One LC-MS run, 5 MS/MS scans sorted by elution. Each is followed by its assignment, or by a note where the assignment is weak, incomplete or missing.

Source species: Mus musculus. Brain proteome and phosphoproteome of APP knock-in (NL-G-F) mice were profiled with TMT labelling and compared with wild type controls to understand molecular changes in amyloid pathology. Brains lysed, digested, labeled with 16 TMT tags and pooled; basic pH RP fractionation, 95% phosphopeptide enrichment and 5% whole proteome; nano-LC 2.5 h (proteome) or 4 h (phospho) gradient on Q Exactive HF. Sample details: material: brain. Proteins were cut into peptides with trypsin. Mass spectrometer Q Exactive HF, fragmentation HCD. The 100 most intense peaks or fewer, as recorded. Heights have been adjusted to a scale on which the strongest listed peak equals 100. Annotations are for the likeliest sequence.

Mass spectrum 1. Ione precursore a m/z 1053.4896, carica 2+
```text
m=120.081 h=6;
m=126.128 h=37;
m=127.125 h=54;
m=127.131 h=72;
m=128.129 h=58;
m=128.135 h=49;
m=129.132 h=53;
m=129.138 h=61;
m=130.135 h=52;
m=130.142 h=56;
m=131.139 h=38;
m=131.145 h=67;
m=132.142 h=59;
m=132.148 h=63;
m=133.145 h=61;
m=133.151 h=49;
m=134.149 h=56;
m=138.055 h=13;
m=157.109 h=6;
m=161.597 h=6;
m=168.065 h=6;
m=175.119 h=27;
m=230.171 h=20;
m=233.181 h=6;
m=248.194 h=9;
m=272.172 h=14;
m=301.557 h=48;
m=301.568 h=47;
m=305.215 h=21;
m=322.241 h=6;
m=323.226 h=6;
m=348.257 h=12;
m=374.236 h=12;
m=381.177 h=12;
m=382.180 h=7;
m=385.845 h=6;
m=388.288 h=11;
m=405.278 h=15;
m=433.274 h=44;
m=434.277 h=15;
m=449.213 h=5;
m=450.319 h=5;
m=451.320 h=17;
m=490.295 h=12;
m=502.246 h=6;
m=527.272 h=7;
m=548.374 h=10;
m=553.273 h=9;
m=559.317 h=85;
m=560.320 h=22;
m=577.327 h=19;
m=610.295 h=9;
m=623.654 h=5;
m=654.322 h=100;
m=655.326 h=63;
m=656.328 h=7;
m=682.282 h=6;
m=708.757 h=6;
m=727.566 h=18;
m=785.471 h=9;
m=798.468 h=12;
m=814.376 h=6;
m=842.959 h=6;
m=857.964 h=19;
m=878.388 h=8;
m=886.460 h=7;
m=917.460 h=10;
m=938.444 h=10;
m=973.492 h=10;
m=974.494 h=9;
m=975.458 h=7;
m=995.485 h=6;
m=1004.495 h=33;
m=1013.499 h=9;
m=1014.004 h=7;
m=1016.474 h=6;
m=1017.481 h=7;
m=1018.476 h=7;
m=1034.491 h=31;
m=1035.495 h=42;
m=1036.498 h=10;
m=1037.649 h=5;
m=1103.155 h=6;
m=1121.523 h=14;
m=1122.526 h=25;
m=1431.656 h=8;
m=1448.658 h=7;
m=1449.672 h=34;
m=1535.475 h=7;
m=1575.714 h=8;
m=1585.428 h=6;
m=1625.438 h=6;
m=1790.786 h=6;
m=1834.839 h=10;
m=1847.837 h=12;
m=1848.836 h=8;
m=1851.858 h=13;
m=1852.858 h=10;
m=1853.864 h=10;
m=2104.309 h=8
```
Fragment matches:
- 175.119: y1 +R
- 553.273: y5
- 654.322: y6 +T
- 1034.491: y10
- 1121.523: y11 +S
- 433.274: b1 +[TMTpro]-Q
- 490.295: b2 +G
- 577.327: b3 +S
- 157.109: y1-18
- 449.213: y4-17
- 1016.474: y10-18
- 559.317: b3-18
- 886.460: b6-98
- 973.492: b7-98
- 405.278: a1
- 381.177: int(PPAD)
- 120.081: immonium F
- 305.215: intact tag
- 126.128: reporter ion
- 127.125: reporter ion
- 127.131: reporter ion
- 128.129: reporter ion
- 128.135: reporter ion
- 129.132: reporter ion
- 129.138: reporter ion
- 130.135: reporter ion
- 130.142: reporter ion
- 131.139: reporter ion
- 131.145: reporter ion
- 132.142: reporter ion
- 132.148: reporter ion
- 133.145: reporter ion
- 133.151: reporter ion
- 134.149: reporter ion
- 434.277: b1 isotope
- 560.320: b3-18 isotope
- 655.326: y6 isotope
- 656.328: y6 2nd isotope
- 974.494: b7-98 isotope
- 1017.481: y10-18 isotope
- 1018.476: y10-18 2nd isotope
- 1035.495: y10 isotope
- 1036.498: y10 2nd isotope
- 1122.526: y11 isotope
Sequence: [TMTpro]-QGSPT[Phospho]Q[Deamidated]SPPADTSFGSR as its M+1 isotope [very weak, 35%] or [TMTpro]-QGSPTQS[Phospho]PPADTSFGSR as its M+2 isotope [very weak, 30%] or [TMTpro]-QGSPT[Phospho]QSPPADTSFGSR as its M+2 isotope [very weak, 15%] or [TMTpro]-QGS[Phospho]PTQSPPADTSFGSR as its M+2 isotope [very weak, 10%]
From protein: Regulating synaptic membrane exocytosis protein 1 (Rims1, Q99NE5)

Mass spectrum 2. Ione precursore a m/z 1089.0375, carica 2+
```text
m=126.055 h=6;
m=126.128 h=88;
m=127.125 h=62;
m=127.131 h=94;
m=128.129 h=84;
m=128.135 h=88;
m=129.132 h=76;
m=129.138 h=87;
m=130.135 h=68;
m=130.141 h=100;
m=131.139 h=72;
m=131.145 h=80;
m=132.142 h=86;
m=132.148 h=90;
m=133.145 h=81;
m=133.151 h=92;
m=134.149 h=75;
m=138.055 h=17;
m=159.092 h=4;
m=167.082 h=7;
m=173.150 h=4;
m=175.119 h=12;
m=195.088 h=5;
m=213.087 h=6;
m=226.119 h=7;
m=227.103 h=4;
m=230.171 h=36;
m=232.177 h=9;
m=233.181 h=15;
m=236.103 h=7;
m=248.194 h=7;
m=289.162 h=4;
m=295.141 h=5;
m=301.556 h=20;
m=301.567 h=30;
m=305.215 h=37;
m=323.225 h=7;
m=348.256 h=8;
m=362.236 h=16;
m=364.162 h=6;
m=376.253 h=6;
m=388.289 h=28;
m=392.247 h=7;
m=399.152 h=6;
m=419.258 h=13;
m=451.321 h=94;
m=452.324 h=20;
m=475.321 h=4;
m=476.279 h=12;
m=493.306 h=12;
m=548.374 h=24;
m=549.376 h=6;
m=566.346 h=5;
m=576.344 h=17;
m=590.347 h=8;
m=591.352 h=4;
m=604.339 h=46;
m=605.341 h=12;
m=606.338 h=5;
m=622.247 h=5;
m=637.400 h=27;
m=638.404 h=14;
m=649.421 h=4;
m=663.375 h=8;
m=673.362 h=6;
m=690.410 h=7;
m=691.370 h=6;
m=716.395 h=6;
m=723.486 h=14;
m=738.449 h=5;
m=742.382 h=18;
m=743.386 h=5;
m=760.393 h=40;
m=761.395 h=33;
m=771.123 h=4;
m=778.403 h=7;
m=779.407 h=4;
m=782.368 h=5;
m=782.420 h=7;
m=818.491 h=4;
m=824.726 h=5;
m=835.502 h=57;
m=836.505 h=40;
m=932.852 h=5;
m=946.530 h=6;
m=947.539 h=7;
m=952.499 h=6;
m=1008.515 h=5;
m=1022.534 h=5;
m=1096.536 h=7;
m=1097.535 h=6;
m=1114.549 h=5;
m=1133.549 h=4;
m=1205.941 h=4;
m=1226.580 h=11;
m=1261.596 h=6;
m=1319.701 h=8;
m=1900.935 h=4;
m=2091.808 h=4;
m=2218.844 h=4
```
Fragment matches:
- 451.321: y1 +K[TMTpro]
- 637.400: y2 +W
- 738.449: y3 +T
- 835.502: y4 +P
- 362.236: b1 +[TMTpro]-G
- 419.258: b2 +G
- 476.279: b3 +G
- 604.339: b4 +Q
- 691.370: b5 +S
- 946.530: y5-18
- 673.362: b5-18
- 760.393: b6-98
- 1114.549: b9-98
- 576.344: a4
- 663.375: a5
- 159.092: immonium W
- 305.215: intact tag
- 126.128: reporter ion
- 127.125: reporter ion
- 127.131: reporter ion
- 128.129: reporter ion
- 128.135: reporter ion
- 129.132: reporter ion
- 129.138: reporter ion
- 130.135: reporter ion
- 130.141: reporter ion
- 131.139: reporter ion
- 131.145: reporter ion
- 132.142: reporter ion
- 132.148: reporter ion
- 133.145: reporter ion
- 133.151: reporter ion
- 134.149: reporter ion
- 452.324: y1 isotope
- 605.341: b4 isotope
- 638.404: y2 isotope
- 761.395: b6-98 isotope
- 836.505: y4 isotope
- 947.539: y5-18 isotope
Sequence: [TMTpro]-GGGQSS[Phospho]PQEEPTWK[TMTpro] as its M+1 isotope [strong, 95%]
Mods: a TMTpro tag on the N-terminus, phosphorylation on S6 and a TMTpro tag on K14 | Elemental formula: C79[13C]14H145N20[15N]4O33P | Backbone bonds with an ion: 9 of 13 | From protein: Pre-mRNA-splicing factor CWC22 homolog (Cwc22, Q8C5N3)

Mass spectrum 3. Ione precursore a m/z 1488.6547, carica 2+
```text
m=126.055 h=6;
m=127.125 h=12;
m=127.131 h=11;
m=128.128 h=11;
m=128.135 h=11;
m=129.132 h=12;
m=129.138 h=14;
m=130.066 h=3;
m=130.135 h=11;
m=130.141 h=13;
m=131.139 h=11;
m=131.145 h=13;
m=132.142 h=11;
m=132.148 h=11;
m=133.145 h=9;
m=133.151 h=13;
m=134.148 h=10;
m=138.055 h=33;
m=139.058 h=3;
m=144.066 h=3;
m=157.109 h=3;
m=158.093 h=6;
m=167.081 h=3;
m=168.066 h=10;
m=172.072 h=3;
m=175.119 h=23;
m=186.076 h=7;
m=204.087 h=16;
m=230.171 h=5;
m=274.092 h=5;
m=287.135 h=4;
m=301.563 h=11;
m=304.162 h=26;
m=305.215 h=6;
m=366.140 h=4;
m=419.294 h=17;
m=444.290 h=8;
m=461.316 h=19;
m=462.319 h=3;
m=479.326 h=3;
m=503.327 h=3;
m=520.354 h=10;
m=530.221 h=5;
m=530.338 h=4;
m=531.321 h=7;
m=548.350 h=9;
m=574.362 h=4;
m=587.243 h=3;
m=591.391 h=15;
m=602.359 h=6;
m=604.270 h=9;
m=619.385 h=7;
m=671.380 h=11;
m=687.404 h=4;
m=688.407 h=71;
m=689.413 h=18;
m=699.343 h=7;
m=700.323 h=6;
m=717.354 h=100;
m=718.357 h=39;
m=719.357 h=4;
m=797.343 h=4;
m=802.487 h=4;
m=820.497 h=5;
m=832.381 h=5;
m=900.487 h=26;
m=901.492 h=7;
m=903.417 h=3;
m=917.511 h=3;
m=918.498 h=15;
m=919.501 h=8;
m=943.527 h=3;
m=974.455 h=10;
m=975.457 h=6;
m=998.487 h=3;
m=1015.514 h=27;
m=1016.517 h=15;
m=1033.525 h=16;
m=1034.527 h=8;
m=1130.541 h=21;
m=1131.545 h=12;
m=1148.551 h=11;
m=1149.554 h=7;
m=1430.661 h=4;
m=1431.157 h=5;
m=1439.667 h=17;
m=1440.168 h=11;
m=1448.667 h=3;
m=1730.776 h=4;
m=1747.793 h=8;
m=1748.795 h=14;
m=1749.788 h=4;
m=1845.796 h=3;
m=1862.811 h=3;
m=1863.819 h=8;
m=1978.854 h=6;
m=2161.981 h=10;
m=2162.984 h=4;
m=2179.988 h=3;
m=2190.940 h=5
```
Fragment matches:
- 175.119: y1 +R
- 304.162: y2 +E
- 604.270: y5 +GNE
- 717.354: y6 +L
- 832.381: y7 +D
- 903.417: y8 +A
- 974.455: y9 +A
- 1747.793: y16
- 1862.811: y17 +D
- 461.316: b1 +[TMTpro]-R
- 548.350: b2 +S
- 619.385: b3 +A
- 157.109: y1-18
- 158.093: y1-17
- 287.135: y2-17
- 530.221: y4-17
- 587.243: y5-17
- 699.343: y6-18
- 700.323: y6-17
- 1730.776: y16-17
- 1845.796: y17-17
- 530.338: b2-18
- 531.321: b2-17
- 602.359: b3-17
- 688.407: b4-98
- 900.487: b6-98
- 1015.514: b7-98
- 1130.541: b8-98
- 520.354: a2
- 591.391: a3
- 172.072: int(GN)
- 305.215: intact tag
- 127.125: reporter ion
- 127.131: reporter ion
- 128.128: reporter ion
- 128.135: reporter ion
- 129.132: reporter ion
- 129.138: reporter ion
- 130.135: reporter ion
- 130.141: reporter ion
- 131.139: reporter ion
- 131.145: reporter ion
- 132.142: reporter ion
- 132.148: reporter ion
- 133.145: reporter ion
- 133.151: reporter ion
- 134.148: reporter ion
- 462.319: b1 isotope
- 689.413: b4-98 isotope
- 718.357: y6 isotope
- 719.357: y6 2nd isotope
- 901.492: b6-98 isotope
- 975.457: y9 isotope
- 1016.517: b7-98 isotope
- 1131.545: b8-98 isotope
- 1748.795: y16 isotope
- 1749.788: y16 2nd isotope
- 1863.819: y17 isotope
Sequence: [TMTpro]-RSAS[Phospho]PDDDLGSSNWEAADLGNEER as its M+1 isotope [very strong, 98%]
Mods: a TMTpro tag on the N-terminus and phosphorylation on S4 | Elemental formula: C112[13C]7H185N34[15N]2O51P | Backbone bonds with an ion: 12 of 23 | From protein: Small acidic protein (Smap, Q9R0P4)

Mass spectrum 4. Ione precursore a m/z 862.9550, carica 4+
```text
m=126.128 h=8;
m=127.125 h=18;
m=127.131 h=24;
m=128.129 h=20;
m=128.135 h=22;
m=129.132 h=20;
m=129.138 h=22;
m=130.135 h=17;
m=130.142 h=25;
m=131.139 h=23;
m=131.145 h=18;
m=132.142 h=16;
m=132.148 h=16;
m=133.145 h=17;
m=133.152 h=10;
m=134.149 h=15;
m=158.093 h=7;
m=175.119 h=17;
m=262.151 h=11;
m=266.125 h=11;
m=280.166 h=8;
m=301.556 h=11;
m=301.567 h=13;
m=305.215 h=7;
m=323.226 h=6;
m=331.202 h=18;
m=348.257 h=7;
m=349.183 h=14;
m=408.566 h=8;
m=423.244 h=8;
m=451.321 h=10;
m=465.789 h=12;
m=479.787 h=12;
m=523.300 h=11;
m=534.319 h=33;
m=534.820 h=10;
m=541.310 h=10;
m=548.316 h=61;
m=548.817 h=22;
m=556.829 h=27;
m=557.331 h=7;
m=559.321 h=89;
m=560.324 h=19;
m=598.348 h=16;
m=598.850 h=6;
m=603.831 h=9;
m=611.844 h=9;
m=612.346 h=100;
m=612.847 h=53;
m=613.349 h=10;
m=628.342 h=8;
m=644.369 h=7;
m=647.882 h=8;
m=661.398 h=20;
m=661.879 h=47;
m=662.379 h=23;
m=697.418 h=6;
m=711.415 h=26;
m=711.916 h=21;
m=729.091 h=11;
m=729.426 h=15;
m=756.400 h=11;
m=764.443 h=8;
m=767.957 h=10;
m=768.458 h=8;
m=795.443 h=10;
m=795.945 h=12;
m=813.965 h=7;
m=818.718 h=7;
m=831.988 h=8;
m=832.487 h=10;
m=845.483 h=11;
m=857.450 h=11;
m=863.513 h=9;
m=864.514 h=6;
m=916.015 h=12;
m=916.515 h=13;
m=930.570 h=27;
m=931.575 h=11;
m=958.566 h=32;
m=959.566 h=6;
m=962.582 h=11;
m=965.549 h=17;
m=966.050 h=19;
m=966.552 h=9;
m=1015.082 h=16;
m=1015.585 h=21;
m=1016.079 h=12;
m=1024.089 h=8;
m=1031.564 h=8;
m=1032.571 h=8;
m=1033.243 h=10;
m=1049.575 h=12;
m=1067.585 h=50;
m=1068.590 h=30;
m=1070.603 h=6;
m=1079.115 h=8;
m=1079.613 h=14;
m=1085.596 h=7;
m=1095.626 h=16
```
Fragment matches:
- 175.119: y1 +R
- 262.151: y2 +S
- 349.183: y3 +S
- 559.321: y5 +PL
- 280.166: y5^2+
- 661.398: b3 +[TMTpro]-RAE
- 331.202: b3^2+
- 845.483: b5 +PS
- 423.244: b5^2+
- 958.566: b6 +L
- 479.787: b6^2+
- 1095.626: b7 +H
- 548.316: b7^2+
- 612.346: b8^2+ +Q
- 408.566: b8^3+
- 661.879: b9^2+ +V
- 711.415: b10^2+ +V
- 767.957: b11^2+ +L
- 831.988: b12^2+ +Q
- 158.093: y1-17
- 541.310: y5-18
- 628.342: y6-98
- 756.400: y7-98
- 857.450: y8-98
- 1067.585: y10-98
- 644.369: b3-17
- 603.831: b8-17^2+
- 930.570: a6
- 266.125: int(HQ)
- 305.215: intact tag
- 126.128: reporter ion
- 127.125: reporter ion
- 127.131: reporter ion
- 128.129: reporter ion
- 128.135: reporter ion
- 129.132: reporter ion
- 129.138: reporter ion
- 130.135: reporter ion
- 130.142: reporter ion
- 131.139: reporter ion
- 131.145: reporter ion
- 132.142: reporter ion
- 132.148: reporter ion
- 133.145: reporter ion
- 133.152: reporter ion
- 134.149: reporter ion
- 548.817: b7^2+ isotope
- 560.324: y5 isotope
- 612.847: b8^2+ isotope
- 613.349: b8^2+ 2nd isotope
- 662.379: b9^2+ isotope
- 711.916: b10^2+ isotope
- 768.458: b11^2+ isotope
- 832.487: b12^2+ isotope
- 931.575: a6 isotope
- 959.566: b6 isotope
- 1068.590: y10-98 isotope
Sequence: [TMTpro]-RAEPSLHQVVLQPS[Phospho]RLSPLTQS[Phospho]PLSSR as its M+1 isotope [weak, 60%] or [TMTpro]-RAEPSLHQVVLQPSRLS[Phospho]PLTQS[Phospho]PLSSR as its M+1 isotope [very weak, 35%]
The peaks do not settle the modification site.
From protein: Protein turtle homolog B (Igsf9b, E9PZ19)

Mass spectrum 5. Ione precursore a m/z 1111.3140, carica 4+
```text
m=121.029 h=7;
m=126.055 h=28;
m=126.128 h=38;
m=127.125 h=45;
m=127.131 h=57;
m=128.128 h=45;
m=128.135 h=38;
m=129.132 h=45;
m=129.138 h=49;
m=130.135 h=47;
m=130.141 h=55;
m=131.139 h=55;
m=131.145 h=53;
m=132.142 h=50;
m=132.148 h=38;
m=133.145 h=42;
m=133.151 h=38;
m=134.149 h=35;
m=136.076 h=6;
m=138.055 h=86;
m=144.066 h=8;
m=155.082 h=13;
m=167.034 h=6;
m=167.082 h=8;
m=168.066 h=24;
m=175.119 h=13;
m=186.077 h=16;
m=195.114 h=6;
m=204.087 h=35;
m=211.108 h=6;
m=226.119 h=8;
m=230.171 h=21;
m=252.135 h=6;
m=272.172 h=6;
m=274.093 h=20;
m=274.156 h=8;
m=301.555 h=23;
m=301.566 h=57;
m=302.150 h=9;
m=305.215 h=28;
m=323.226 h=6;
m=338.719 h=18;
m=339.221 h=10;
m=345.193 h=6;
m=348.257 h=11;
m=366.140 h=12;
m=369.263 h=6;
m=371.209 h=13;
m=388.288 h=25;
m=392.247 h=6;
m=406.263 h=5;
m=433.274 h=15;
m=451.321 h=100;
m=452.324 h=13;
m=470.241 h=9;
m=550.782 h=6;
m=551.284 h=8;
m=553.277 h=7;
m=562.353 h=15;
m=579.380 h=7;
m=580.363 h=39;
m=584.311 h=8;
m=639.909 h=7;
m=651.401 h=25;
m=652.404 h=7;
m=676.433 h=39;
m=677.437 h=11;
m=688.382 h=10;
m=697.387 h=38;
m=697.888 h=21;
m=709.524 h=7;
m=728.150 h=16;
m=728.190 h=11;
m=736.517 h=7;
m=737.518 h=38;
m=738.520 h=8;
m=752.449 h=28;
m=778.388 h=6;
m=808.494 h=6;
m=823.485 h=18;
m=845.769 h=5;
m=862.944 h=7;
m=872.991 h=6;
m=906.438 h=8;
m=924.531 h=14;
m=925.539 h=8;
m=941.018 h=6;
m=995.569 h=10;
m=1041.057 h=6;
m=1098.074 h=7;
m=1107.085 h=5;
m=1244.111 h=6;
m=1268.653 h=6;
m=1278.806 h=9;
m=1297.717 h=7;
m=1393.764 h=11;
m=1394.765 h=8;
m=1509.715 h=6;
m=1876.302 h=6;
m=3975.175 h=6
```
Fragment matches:
- 451.321: y1 +K[TMTpro]
- 580.363: y2 +E
- 651.401: y3 +A
- 752.449: y4 +T
- 823.485: y5 +A
- 924.531: y6 +T
- 995.569: y7 +A
- 1393.764: y11
- 697.387: y11^2+
- 737.518: b1 +[TMTpro]-K[TMTpro]
- 369.263: b1^2+
- 1278.806: b6
- 639.909: b6^2+
- 562.353: y2-18
- 688.382: y11-18^2+
- 941.018: b12-98^2+
- 1041.057: b14-98^2+
- 1098.074: b15-98^2+
- 1244.111: b18-17^2+
- 709.524: a1
- 252.135: int(PPG)
- 302.150: int(PGF)
- 470.241: int(PPGFA)
- 305.215: intact tag
- 126.128: reporter ion
- 127.125: reporter ion
- 127.131: reporter ion
- 128.128: reporter ion
- 128.135: reporter ion
- 129.132: reporter ion
- 129.138: reporter ion
- 130.135: reporter ion
- 130.141: reporter ion
- 131.139: reporter ion
- 131.145: reporter ion
- 132.142: reporter ion
- 132.148: reporter ion
- 133.145: reporter ion
- 133.151: reporter ion
- 134.149: reporter ion
- 452.324: y1 isotope
- 652.404: y3 isotope
- 697.888: y11^2+ isotope
- 738.520: b1 isotope
- 925.539: y6 isotope
- 1394.765: y11 isotope
Sequence: [TMTpro]-K[TMTpro]PSPFLSHS[Phospho]GDHEANGPGETSLNPPGFATATAEK[TMTpro] as its M+1 isotope [moderate, 75%] or [TMTpro]-K[TMTpro]PSPFLS[Phospho]HSGDHEANGPGETSLNPPGFATATAEK[TMTpro] as its M+1 isotope [very weak, 10%]
The peaks do not settle the modification site.
From protein: Microtubule-associated protein 1A (Map1a, Q9QYR6)